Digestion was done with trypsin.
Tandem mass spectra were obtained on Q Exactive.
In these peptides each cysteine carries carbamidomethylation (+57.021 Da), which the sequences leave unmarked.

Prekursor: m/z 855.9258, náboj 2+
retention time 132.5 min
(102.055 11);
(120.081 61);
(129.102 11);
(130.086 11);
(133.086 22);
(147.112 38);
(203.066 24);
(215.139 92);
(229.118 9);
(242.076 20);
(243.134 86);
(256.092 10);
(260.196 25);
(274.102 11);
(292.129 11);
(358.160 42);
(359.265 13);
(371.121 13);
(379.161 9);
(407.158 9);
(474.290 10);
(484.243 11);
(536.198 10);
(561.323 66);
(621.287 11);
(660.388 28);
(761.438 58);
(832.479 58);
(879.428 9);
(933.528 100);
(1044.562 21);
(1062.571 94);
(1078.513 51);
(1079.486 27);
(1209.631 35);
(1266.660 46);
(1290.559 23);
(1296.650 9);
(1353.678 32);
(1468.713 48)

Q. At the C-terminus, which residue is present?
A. K, that is, lysine.

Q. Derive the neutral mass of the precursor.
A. 1709.837 Da, the result of (m/z minus 1.00728) times 2.

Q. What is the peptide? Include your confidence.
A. LEDSGFETATVSDVLK
Reliability: 0.99

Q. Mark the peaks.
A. 147.112: y1, 260.196: y2, 359.265: y3, 474.290: y4, 561.323: y5, 660.388: y6, 761.438: y7, 832.479: y8, 933.528: y9, 1062.571: y10, 1209.631: y11, 1266.660: y12, 1353.678: y13, 1468.713: y14, 243.134: b2, 358.160: b3, 129.102: y1-18, 130.086: y1-17, 1044.562: y10-18, 215.139: a2, 203.066: internal DS, 292.129: internal SGF, 407.158: internal DSGF, 102.055: E immonium, 120.081: F immonium

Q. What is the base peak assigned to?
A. m/z 933.528, ion y9, the last 9 residues (TATVSDVLK), charge 1+.